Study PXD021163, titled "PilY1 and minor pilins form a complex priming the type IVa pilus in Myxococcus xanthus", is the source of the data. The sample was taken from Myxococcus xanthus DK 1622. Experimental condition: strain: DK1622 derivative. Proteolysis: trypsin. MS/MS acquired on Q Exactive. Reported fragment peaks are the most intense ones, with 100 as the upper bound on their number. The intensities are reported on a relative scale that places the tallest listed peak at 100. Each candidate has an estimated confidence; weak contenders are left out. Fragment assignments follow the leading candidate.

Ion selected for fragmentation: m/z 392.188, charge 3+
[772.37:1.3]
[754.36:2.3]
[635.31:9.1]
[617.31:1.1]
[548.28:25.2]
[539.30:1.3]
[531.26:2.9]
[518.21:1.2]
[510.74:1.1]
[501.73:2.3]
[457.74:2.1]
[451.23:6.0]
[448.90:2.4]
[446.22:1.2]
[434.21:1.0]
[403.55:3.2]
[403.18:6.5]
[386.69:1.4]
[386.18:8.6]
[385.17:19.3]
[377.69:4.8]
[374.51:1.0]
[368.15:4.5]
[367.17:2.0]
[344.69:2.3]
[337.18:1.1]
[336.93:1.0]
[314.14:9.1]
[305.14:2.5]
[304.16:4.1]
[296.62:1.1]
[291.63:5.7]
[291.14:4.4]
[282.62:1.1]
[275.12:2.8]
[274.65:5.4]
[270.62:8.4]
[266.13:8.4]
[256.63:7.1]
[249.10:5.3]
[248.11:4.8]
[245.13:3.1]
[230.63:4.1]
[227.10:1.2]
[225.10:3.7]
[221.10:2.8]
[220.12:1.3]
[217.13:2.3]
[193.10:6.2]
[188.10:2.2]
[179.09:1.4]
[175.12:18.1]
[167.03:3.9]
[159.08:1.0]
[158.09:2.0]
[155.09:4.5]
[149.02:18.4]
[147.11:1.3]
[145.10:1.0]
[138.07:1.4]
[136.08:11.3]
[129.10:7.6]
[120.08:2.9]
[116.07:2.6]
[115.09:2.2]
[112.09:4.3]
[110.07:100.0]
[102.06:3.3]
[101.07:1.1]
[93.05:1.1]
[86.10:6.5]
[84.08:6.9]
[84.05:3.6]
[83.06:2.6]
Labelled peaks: Imm-E-H2O at 84.05, Imm-Q at 101.07, Imm-E at 102.06, Imm-H at 110.07, Imm-R-NH3 at 112.09, Imm-F at 120.08, y1-NH3 at 158.09, y1 at 175.12, internal PF-CO at 217.13, internal HS at 225.10, internal PF at 245.13, b2-H2O at 248.11, b2-NH3 at 249.10, b2 at 266.13, b4(2+) at 270.62, y4(2+) at 274.65, internal HH at 275.12, y2 at 304.16, b5-H2O(2+) at 305.14, b5(2+) at 314.14, y6-H2O(2+) at 377.69, b3-H2O at 385.17, precursor-H2O(3+) at 386.18, y6(2+) at 386.69, y3-NH3 at 434.21, y7-H2O(2+) at 446.22, y3 at 451.23, y8-NH3(2+) at 510.74, y4-NH3 at 531.26, y4 at 548.28, y5-H2O at 617.31, y5 at 635.31, y6-H2O at 754.36, y6 at 772.37
Candidates:
* HQHHSPFER [0.99]
Modified residues: none | Molecular formula: C51H71N19O14 | Share of listed intensity explained: 66% | Cleavages seen: 7 of 8 | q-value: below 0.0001 | Residues whose order the peaks leave open: H1-Q2